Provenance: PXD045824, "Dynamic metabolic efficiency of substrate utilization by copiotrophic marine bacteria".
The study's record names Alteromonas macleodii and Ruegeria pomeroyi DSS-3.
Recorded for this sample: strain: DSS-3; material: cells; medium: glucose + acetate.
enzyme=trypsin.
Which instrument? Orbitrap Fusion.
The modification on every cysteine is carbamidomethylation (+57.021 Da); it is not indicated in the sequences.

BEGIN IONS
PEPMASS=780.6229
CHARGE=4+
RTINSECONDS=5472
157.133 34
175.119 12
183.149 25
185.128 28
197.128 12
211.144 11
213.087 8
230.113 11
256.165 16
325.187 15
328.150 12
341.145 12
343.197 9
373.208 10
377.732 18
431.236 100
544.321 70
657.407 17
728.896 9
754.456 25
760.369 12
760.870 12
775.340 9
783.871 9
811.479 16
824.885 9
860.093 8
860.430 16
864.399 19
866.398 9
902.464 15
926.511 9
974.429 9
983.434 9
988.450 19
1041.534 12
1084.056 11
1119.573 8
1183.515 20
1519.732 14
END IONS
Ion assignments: a2 157.133; y1 175.119; internal PI-CO 183.149; b2 185.128; internal PI 211.144; b3 256.165; y7++ 377.732; y4 431.236; y5 544.321; y6 657.407; y7 754.456; b15++ 775.340; y8 811.479; b9 866.398; y9 926.511; b19-H2O++ 974.429; b19++ 983.434; y10 1041.534; b23++ 1183.515
ID: ALAAGDTEHGCTVHEVTSELDDGPILGQAR [probable]
Formula: C129H207N39O49S | Precursor error: -0.0 ppm | Share of listed intensity explained: 64% | Cleavages seen: 13 of 29 | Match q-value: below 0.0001 | Source protein: Phosphoribosylglycinamide formyltransferase (purN, Q5LRG0) | Location: 127-156 | Taxon: Ruegeria pomeroyi | Precursor neutral mass: 3118.462 Da | Residues whose order the peaks leave open: A1-L2, A4-H9, G10-E15, V16-E19, G27-A29